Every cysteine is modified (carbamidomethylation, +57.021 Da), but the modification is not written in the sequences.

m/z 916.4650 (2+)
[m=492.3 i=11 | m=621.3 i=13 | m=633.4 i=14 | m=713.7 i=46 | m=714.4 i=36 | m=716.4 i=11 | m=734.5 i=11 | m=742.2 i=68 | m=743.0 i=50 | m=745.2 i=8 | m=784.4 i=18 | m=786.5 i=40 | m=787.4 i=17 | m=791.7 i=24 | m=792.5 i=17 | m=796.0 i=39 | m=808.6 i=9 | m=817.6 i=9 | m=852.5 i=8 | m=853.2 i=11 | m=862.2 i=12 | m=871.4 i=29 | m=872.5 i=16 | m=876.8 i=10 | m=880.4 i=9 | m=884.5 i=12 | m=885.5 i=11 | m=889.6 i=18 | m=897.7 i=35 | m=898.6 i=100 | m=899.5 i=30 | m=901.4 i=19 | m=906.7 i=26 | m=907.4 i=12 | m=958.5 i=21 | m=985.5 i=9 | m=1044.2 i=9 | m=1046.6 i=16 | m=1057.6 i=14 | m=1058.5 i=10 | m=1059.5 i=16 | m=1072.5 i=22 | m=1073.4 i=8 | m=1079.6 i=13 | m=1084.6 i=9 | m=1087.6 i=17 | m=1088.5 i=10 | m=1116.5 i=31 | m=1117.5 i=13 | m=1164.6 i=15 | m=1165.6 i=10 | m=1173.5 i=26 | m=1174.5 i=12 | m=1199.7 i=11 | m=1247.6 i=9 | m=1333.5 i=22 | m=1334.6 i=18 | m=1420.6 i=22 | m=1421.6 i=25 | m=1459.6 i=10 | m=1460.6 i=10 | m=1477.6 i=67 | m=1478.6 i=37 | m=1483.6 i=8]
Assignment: VVLVSSMGGTDPSNNLNK
Match confidence: 0.90
PTMs: none
Elemental formula: C76H130N22O28S
Theoretical neutral mass: 1830.9146 Da
Intensity explained: 19%
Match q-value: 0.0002
Protein's organism: Chlamydomonas reinhardtii
Precursor neutral mass: 1830.915 Da
Order not fixed by the main ion series: L3-V4, G9-T10, P12-K18
Ions assigned:
[m=492.3 i=11 (unknown) | m=621.3 i=13 (unknown) | m=633.4 i=14 (unknown) | m=713.7 i=46 (unknown) | m=714.4 i=36 (unknown) | m=716.4 i=11 (b7) | m=734.5 i=11 (unknown) | m=742.2 i=68 (unknown) | m=743.0 i=50 (unknown) | m=745.2 i=8 (unknown) | m=784.4 i=18 (unknown) | m=786.5 i=40 (y7) | m=787.4 i=17 (y7 isotope) | m=791.7 i=24 (unknown) | m=792.5 i=17 (unknown) | m=796.0 i=39 (unknown) | m=808.6 i=9 (unknown) | m=817.6 i=9 (y16++) | m=852.5 i=8 (unknown) | m=853.2 i=11 (unknown) | m=862.2 i=12 (unknown) | m=871.4 i=29 (unknown) | m=872.5 i=16 (unknown) | m=876.8 i=10 (unknown) | m=880.4 i=9 (unknown) | m=884.5 i=12 (unknown) | m=885.5 i=11 (unknown) | m=889.6 i=18 (unknown) | m=897.7 i=35 (unknown) | m=898.6 i=100 (unknown) | m=899.5 i=30 (unknown) | m=901.4 i=19 (y8) | m=906.7 i=26 (unknown) | m=907.4 i=12 (prec-H2O++) | m=958.5 i=21 (unknown) | m=985.5 i=9 (y9-NH3) | m=1044.2 i=9 (unknown) | m=1046.6 i=16 (b11) | m=1057.6 i=14 (unknown) | m=1058.5 i=10 (unknown) | m=1059.5 i=16 (y10) | m=1072.5 i=22 (unknown) | m=1073.4 i=8 (unknown) | m=1079.6 i=13 (unknown) | m=1084.6 i=9 (unknown) | m=1087.6 i=17 (unknown) | m=1088.5 i=10 (unknown) | m=1116.5 i=31 (y11) | m=1117.5 i=13 (y11 isotope) | m=1164.6 i=15 (unknown) | m=1165.6 i=10 (unknown) | m=1173.5 i=26 (unknown) | m=1174.5 i=12 (unknown) | m=1199.7 i=11 (unknown) | m=1247.6 i=9 (y12) | m=1333.5 i=22 (unknown) | m=1334.6 i=18 (y13) | m=1420.6 i=22 (unknown) | m=1421.6 i=25 (y14) | m=1459.6 i=10 (unknown) | m=1460.6 i=10 (unknown) | m=1477.6 i=67 (unknown) | m=1478.6 i=37 (unknown) | m=1483.6 i=8 (unknown)]

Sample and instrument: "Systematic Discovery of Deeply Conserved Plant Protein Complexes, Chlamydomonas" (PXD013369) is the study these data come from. organism=Chlamydomonas reinhardtii. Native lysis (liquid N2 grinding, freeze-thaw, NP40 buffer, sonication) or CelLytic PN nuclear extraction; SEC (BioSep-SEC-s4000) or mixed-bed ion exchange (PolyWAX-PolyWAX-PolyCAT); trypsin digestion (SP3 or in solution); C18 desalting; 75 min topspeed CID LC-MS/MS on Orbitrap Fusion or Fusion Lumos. Sample conditions: run type: fraction series; material: whole cells; fraction: 50. The digesting enzyme was trypsin. Dissociation method: CID. Fragments were measured at unit resolution, so match them within 0.5 m/z.